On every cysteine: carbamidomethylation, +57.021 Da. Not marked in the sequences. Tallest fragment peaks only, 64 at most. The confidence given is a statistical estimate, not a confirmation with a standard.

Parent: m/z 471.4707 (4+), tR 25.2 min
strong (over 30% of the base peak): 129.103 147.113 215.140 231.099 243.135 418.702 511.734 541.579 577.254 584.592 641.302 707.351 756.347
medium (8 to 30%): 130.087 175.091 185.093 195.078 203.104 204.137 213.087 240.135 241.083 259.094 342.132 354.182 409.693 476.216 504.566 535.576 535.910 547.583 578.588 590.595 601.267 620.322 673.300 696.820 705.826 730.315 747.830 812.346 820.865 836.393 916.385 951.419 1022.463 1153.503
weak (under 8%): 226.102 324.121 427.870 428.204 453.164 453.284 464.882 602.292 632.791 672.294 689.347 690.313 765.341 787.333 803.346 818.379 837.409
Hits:
#1 LEETEKMADESERGMK | 0.99
Modified residues: none | Formula: C75H127N21O31S2 | Bond coverage: 13 of 15 | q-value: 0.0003 | Protein: Tropomyosin beta chain isoform X1 (TPM2, A0ABM5FUY5) | Measured neutral mass: 1881.854 Da
Peak annotations: 129.10 (y1-H2O), 130.09 (y1-NH3), 147.11 (y1), 203.10 (ET-CO internal), 213.09 (ET-H2O internal), 215.14 (a2), 231.10 (ET internal), 241.08 (EE-H2O internal), 243.14 (b2), 259.09 (EE internal), 354.18 (y6^2+), 409.69 (y7-H2O^2+), 418.70 (y7^2+), 427.87 (y11^3+), 428.20 (y11^3+ 13C), 476.22 (y8^2+), 504.57 (y13^3+), 511.73 (y9^2+), 535.91 (b14^3+), 547.58 (y14^3+), 577.25 (y10^2+), 590.60 (y15^3+), 620.32 (y5), 632.79 (y11-NH3^2+), 641.30 (y11^2+), 689.35 (y6-H2O), 696.82 (y12-H2O^2+), 705.83 (y12^2+), 707.35 (y6), 747.83 (y13-NH3^2+), 756.35 (y13^2+), 803.35 (b14^2+), 812.35 (y14-NH3^2+), 818.38 (y7-H2O), 820.87 (y14^2+), 836.39 (y7), 951.42 (y8), 1022.46 (y9), 1153.50 (y10)

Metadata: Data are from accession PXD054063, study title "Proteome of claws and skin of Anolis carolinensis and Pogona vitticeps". Species in the dataset: Anolis carolinensis and Pogona vitticeps. Tissue lysed in urea/thiourea/CHAPSO/DTT at 70 °C, homogenized, reduced, alkylated, SP3 bead cleanup, trypsin/LysC digestion, SPE; nano-LC Ultimate 3000 with Orbitrap Exploris 480 and FAIMS. For digestion, trypsin was used. Tandem mass spectra were obtained on Orbitrap Exploris 480 by means of HCD fragmentation.